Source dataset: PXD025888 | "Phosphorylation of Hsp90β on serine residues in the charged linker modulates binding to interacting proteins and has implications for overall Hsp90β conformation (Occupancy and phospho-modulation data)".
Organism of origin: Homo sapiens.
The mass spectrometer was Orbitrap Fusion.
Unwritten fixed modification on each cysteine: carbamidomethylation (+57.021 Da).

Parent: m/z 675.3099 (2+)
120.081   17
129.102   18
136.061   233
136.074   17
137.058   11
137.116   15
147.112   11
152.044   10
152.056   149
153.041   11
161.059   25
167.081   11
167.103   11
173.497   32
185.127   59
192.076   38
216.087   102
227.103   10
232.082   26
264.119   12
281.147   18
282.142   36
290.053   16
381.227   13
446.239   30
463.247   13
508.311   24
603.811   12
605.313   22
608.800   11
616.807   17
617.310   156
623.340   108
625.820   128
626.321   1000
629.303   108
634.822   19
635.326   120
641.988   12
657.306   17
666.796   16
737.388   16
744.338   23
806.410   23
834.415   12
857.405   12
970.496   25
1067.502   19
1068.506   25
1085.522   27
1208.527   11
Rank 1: R(+10.01)DLIDNS(+79.97)FNR(+10.01)
Est. probability: 0.99
PTMs: a heavy SILAC label on R1, phosphorylation on S7 and a heavy SILAC label on R10
Calculated monoisotopic mass: 1348.6040 Da
Error: +0.9 ppm
Share of listed intensity explained: 54%
Cleavages seen: 6 of 9
Species: Homo sapiens
Observed mass: 1348.605 Da
What each peak is: 120.08 (immonium F); 185.13 (y1); 282.14 (b2); 446.24 (y3); 508.31 (b4); 623.34 (b5); 626.32 (p-H3PO4++); 629.30 (y5-H3PO4); 666.80 (p-NH3++); 737.39 (b6); 744.34 (y6-H3PO4); 806.41 (b7-H3PO4); 857.41 (y7-H3PO4); 970.50 (y8-H3PO4); 1067.50 (b9-H3PO4); 1068.51 (b9-H3PO4 13C); 1085.52 (y9-H3PO4)